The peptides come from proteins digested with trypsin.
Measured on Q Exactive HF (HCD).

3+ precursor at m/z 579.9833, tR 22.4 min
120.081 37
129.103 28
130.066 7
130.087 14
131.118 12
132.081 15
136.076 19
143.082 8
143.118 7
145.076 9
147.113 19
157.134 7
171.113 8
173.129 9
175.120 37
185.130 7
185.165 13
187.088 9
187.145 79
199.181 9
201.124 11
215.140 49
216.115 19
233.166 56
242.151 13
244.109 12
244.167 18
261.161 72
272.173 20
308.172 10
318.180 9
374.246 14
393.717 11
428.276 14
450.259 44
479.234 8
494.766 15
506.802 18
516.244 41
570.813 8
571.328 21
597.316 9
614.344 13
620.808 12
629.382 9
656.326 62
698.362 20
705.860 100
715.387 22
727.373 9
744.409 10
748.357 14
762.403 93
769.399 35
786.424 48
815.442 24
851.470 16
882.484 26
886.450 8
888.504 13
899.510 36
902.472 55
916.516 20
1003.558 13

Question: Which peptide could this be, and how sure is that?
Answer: YSAEKFLIATGERPR (near certain)

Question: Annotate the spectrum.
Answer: 120.081 = immonium F, 136.076 = immonium Y, 175.120 = y1, 272.173 = y2, 374.246 = internal-FLI, 393.717 = y7(2+), 428.276 = y3, 450.259 = y8(2+), 506.802 = y9(2+), 571.328 = y10-H2O(2+), 597.316 = y5-NH3, 614.344 = y5, 698.362 = y6-NH3, 715.387 = y6, 769.399 = y7-NH3, 786.424 = y7, 882.484 = y8-NH3, 899.510 = y8

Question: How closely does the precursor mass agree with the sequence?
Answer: By calculation the m/z is 579.9809, which means an error of +4.1 ppm.

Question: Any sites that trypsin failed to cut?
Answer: 1 missed: after K5.

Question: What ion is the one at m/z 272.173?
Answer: The annotation at m/z 272.173 is y2, which stands for the last 2 residues (PR), charge 1+.

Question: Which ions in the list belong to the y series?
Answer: y1, y2, y3, y5, y6, y7, y8 and y9.